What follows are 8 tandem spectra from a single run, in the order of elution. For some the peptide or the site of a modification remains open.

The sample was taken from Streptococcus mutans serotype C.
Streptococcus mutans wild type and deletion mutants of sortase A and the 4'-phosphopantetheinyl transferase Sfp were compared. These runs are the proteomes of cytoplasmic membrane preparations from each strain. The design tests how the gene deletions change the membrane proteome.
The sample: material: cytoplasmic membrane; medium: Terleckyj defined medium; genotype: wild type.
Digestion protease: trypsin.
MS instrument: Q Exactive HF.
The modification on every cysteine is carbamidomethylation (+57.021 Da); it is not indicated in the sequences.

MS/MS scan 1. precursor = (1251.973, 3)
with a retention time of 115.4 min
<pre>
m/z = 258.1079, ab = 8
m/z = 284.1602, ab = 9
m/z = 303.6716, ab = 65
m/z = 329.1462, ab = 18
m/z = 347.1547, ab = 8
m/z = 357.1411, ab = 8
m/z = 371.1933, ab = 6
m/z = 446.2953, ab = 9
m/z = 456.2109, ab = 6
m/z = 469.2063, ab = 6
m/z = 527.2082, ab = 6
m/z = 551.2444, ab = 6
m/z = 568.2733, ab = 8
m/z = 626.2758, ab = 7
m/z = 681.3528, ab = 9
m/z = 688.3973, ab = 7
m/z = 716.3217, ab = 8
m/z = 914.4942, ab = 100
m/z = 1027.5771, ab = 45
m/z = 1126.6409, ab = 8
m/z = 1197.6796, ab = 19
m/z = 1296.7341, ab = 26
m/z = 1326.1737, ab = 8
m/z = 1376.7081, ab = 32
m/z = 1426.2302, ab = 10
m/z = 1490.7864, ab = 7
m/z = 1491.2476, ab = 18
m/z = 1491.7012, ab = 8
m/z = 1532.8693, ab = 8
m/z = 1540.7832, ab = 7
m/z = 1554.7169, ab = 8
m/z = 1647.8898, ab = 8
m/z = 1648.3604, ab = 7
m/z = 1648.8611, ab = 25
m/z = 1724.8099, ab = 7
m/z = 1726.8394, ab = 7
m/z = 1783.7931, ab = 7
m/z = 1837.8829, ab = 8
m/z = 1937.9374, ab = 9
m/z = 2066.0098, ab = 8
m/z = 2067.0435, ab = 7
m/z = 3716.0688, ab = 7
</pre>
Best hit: ISTSASEVEVTSDESTIEQIDHVVAVLPENQVLSK [0.90]
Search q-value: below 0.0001 | Protein: YbbR-like domain-containing protein (SMU_1427c, Q8DTC5) | Protein positions: 163-197 | Order not fixed by the main ion series: I1-T3, S4-I20, H22-V23, P28-E29, N30-Q31, V32-K35
Interpreted peaks: {"258.1079": "int(EQ)", "284.1602": "b3-H2O", "347.1547": "int(STSA)", "371.1933": "b4-H2O", "446.2953": "y4", "568.2733": "int(PENQV)", "681.3528": "int(PENQVL)", "688.3973": "y6", "914.4942": "y8", "1027.5771": "y9", "1126.6409": "y10", "1197.6796": "y11", "1296.7341": "y12", "1532.8693": "y14", "1647.8898": "y15", "1726.8394": "y32^2"}

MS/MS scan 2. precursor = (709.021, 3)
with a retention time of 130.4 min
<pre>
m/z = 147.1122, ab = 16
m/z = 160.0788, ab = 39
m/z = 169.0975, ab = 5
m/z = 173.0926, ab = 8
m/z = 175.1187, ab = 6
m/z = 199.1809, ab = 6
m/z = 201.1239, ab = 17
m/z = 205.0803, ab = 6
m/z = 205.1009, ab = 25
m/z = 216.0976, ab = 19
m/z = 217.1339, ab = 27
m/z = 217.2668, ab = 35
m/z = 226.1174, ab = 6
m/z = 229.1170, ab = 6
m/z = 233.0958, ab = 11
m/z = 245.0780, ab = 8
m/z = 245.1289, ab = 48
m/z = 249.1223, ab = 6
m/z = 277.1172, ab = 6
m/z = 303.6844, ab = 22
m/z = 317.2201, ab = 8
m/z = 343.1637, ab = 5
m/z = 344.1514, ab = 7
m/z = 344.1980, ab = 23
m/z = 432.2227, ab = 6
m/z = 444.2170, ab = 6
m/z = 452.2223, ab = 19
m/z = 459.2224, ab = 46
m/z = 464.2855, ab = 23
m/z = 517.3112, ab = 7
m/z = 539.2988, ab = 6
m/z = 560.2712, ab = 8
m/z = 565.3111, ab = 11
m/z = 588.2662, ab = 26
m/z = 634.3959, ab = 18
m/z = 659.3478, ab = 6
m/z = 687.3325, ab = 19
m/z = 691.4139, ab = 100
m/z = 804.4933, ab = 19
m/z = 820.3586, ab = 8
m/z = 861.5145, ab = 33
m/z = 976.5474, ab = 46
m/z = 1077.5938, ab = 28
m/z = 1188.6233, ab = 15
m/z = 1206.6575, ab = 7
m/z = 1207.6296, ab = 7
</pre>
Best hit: MTPFVDEVETDGLGGLFGIK [0.99]
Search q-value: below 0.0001 | Protein: Glutamyl aminopeptidase (pepA, A0AAX1K2Q9) | Protein positions: 32-51 | Order not fixed by the main ion series: M1-T2, P3-E7, G15-L16, G18-I19
Interpreted peaks: {"147.1122": "y1", "201.1239": "int(EV-CO)", "205.1009": "a2", "217.1339": "int(PF-CO)", "229.1170": "int(EV)", "233.0958": "b2", "245.0780": "int(DE)", "245.1289": "int(PF)", "317.2201": "y3", "343.1637": "int(DGLG)", "344.1980": "int(PFV)", "459.2224": "int(PFVD)", "464.2855": "y4", "539.2988": "y11^2", "588.2662": "int(PFVDE)", "634.3959": "y6", "687.3325": "int(PFVDEV)", "691.4139": "y7", "804.4933": "y8", "820.3586": "b7", "861.5145": "y9", "976.5474": "y10", "1077.5938": "y11", "1188.6233": "y12-H2O", "1206.6575": "y12"}

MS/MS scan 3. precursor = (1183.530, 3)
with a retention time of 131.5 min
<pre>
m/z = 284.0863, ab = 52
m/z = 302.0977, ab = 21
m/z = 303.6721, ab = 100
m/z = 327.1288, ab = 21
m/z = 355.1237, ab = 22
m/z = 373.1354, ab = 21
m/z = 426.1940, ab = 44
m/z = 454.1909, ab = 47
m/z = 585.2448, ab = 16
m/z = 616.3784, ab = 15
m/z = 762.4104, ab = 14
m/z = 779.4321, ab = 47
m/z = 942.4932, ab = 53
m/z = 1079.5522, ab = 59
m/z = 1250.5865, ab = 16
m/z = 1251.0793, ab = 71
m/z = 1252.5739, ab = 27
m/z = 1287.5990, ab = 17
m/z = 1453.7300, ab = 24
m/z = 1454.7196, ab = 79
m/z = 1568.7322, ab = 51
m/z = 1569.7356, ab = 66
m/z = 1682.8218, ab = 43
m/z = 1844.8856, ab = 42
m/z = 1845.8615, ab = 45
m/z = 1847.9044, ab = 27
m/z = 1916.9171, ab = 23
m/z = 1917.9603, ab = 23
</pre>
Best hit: EGDAVDDEFAPNMNQAYIDCTLHYYQSLLR [0.90]
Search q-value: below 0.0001 | Protein: Alpha/beta hydrolase (IGS65_001765, A0AAX1K398) | Protein positions: 211-240 | Order not fixed by the main ion series: E1-D3, V5-A10, P11-A16, Y17-I18, C20-L22, Q26-R30
Interpreted peaks: {"284.0863": "b3-H2O", "302.0977": "b3", "355.1237": "b4-H2O", "373.1354": "b4", "454.1909": "b5-H2O", "585.2448": "int(PNMNQ)", "616.3784": "y5", "762.4104": "y6-NH3", "779.4321": "y6", "942.4932": "y7", "1079.5522": "y8", "1250.5865": "y20^2", "1453.7300": "y11", "1568.7322": "y12", "1569.7356": "y12+i", "1844.8856": "y14"}

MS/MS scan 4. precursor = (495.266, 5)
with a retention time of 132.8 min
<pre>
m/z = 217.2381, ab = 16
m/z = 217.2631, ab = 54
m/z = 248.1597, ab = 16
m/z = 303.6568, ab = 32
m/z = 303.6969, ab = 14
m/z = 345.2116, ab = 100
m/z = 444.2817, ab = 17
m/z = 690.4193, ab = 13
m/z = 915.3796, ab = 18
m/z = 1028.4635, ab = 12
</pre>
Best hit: AYHDLEDALKDIDAVLFVVPTK [0.90]
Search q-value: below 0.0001 | Protein: Glycerol-3-phosphate dehydrogenase [NAD(P)+] (gpsA, Q93D83) | Protein positions: 63-84 | Order not fixed by the main ion series: A1-A8, K10-L16, F17-V18, T21-K22
Interpreted peaks: {"248.1597": "y2", "345.2116": "y3", "444.2817": "y4", "690.4193": "y6", "915.3796": "b8", "1028.4635": "b9"}

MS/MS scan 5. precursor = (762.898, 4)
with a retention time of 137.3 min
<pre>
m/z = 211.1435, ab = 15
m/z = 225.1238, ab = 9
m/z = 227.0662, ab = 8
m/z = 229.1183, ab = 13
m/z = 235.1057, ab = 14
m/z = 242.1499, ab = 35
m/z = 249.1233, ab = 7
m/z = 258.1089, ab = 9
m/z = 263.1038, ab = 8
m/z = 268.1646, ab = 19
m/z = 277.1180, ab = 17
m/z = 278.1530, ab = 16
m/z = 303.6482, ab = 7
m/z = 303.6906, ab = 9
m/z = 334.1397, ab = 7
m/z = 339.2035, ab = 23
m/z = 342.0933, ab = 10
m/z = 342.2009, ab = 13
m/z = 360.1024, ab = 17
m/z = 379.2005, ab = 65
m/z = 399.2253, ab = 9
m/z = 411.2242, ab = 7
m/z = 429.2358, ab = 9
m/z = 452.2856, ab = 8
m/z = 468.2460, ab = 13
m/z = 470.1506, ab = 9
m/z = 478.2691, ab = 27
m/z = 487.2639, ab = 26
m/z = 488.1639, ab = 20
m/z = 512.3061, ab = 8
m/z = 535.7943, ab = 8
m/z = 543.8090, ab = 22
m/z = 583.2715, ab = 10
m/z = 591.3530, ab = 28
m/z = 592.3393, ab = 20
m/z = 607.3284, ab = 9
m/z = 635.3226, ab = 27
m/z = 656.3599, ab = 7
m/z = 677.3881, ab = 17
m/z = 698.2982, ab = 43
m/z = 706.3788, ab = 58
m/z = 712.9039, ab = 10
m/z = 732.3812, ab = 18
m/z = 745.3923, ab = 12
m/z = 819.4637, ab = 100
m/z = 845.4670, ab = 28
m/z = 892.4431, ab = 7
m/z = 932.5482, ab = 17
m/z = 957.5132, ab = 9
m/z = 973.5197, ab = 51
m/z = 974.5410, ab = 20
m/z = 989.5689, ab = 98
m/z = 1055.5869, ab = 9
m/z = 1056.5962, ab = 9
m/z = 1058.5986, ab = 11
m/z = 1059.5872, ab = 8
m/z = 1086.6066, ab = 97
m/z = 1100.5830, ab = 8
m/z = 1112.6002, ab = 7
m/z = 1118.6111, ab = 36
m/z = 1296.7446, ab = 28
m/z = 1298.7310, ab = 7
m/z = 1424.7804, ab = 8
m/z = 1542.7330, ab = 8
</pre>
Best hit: LQANAHPIQLPIGAEDDFEGIIDLVTMK [0.99]
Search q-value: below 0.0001 | Protein: Elongation factor G (fusA, Q8DVV4) | Protein positions: 155-182 | Order not fixed by the main ion series: L1-Q2, A3-H6, P11-I12, E15-D17, M27-K28
Interpreted peaks: {"211.1435": "int(PI)", "225.1238": "b2-NH3", "229.1183": "int(ID)", "235.1057": "int(DF-CO)", "242.1499": "b2", "249.1233": "int(FE-CO)", "258.1089": "int(GAE)", "263.1038": "int(DF)", "268.1646": "int(PIG)", "277.1180": "int(FE)", "278.1530": "y2", "334.1397": "int(FEG)", "339.2035": "int(PIQ)", "342.0933": "int(EDD-H2O)", "342.2009": "int(IID)", "360.1024": "int(EDD)", "379.2005": "y3", "399.2253": "int(GIID)", "429.2358": "int(DLVT)", "452.2856": "int(PIQL)", "468.2460": "int(PIGAE)", "478.2691": "y4", "487.2639": "b9^2", "543.8090": "b10^2", "583.2715": "int(PIGAED)", "591.3530": "y5", "607.3284": "a6", "635.3226": "b6", "677.3881": "b13^2", "706.3788": "y6", "712.9039": "b14^2", "732.3812": "b7", "819.4637": "y7", "845.4670": "b8", "892.4431": "b17^2", "932.5482": "y8", "973.5197": "b9", "989.5689": "y9", "1086.6066": "b10", "1118.6111": "y10", "1296.7446": "b12"}

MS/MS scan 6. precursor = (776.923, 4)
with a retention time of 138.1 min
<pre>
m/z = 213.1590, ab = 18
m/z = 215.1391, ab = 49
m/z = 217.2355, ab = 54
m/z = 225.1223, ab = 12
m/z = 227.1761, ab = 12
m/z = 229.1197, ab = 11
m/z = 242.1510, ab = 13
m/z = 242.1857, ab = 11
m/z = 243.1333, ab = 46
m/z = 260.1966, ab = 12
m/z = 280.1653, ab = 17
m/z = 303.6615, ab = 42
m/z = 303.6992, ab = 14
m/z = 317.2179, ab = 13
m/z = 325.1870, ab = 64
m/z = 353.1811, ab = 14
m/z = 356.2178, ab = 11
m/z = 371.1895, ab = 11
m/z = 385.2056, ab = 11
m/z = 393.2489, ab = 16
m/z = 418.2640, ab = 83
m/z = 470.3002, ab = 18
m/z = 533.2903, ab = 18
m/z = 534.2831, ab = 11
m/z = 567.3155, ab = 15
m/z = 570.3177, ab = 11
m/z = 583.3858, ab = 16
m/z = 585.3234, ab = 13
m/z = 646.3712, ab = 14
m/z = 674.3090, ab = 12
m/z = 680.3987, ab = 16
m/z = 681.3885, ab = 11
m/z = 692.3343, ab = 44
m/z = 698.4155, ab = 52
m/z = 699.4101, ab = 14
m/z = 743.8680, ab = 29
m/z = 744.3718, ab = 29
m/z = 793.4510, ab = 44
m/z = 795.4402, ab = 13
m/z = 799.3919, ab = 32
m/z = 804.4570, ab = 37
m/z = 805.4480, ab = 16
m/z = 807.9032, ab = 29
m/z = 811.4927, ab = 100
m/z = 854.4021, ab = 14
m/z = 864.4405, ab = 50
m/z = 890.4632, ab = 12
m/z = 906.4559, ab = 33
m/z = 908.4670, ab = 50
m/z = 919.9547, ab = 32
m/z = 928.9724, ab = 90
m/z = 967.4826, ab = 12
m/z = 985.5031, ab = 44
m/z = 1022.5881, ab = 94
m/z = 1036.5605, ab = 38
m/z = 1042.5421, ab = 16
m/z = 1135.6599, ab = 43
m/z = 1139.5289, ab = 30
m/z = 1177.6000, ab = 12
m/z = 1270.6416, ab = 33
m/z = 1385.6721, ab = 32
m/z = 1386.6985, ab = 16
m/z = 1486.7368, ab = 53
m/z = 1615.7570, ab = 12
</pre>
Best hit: IKEVLDLPNLIEIQTDSFKDFLDTGLK [0.99]
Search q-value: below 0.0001 | Protein: DNA-directed RNA polymerase subunit beta (rpoB, Q8DS46) | Protein positions: 20-46 | Order not fixed by the main ion series: I1-K2, E3-V4, P8-N9, D16-F18, L26-K27
Interpreted peaks: {"213.1590": "int(VL)", "215.1391": "int(IE-CO)", "225.1223": "int(IE-H2O)", "227.1761": "int(LI)", "229.1197": "int(EV)", "242.1510": "int(IQ)", "242.1857": "b2", "243.1333": "int(IE)", "260.1966": "y2", "317.2179": "y3", "325.1870": "int(LPN)", "353.1811": "int(EIQ-H2O)", "356.2178": "int(LIE)", "371.1895": "int(EIQ)", "418.2640": "y4", "470.3002": "b4", "533.2903": "y5", "567.3155": "int(PNLIE)", "583.3858": "b5", "646.3712": "y6", "680.3987": "b6-H2O", "681.3885": "b6-NH3", "698.4155": "b6", "743.8680": "y13^2", "744.3718": "y13^2+i", "793.4510": "y7", "799.3919": "y14-NH3^2", "807.9032": "y14^2", "811.4927": "b7", "864.4405": "y15^2", "890.4632": "y8-H2O", "908.4670": "y8", "919.9547": "y16-H2O^2", "928.9724": "y16^2", "985.5031": "y17^2", "1022.5881": "b9", "1036.5605": "y9", "1135.6599": "b10", "1385.6721": "y12", "1486.7368": "y13"}

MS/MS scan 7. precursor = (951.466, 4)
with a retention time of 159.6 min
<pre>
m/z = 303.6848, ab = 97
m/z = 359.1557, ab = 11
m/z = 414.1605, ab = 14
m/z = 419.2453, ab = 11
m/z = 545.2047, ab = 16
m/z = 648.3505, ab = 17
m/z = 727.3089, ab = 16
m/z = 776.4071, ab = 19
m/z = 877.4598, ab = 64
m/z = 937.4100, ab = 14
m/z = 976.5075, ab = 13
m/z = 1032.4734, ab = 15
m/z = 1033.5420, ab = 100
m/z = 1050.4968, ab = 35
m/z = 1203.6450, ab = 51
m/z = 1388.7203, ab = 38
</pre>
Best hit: FGMGSEASGLLPSDNMVTIAMSAFGQGIGVTQTQMLR [0.90]
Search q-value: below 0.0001 | Protein: Penicillin-binding protein PBP2X (pbp2x, A0AAX1K0V7) | Protein positions: 429-465 | Order not fixed by the main ion series: F1-L10, P12-F24, G25-Q26, G27-I28, T33-Q34, M35-R37
Interpreted peaks: {"414.1605": "int(PSDN)", "419.2453": "y3", "545.2047": "int(PSDNM)", "648.3505": "y5", "776.4071": "y6", "877.4598": "y7", "937.4100": "b10", "976.5075": "y8", "1032.4734": "b11-H2O", "1033.5420": "y9", "1050.4968": "b11", "1203.6450": "y11", "1388.7203": "y13"}

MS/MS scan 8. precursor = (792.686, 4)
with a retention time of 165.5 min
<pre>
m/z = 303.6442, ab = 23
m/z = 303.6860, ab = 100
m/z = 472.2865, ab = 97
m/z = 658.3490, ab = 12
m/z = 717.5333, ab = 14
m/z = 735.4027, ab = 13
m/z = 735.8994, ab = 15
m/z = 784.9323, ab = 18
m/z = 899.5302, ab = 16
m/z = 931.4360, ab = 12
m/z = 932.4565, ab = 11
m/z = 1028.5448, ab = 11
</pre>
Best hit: FGQNIEELLETVLLVAEIQELKADPTVR [0.60]
Interpreted peaks: {"472.2865": "y4", "658.3490": "y6", "735.4027": "y13^2", "735.8994": "y13^2+i", "784.9323": "y14^2", "899.5302": "y8"}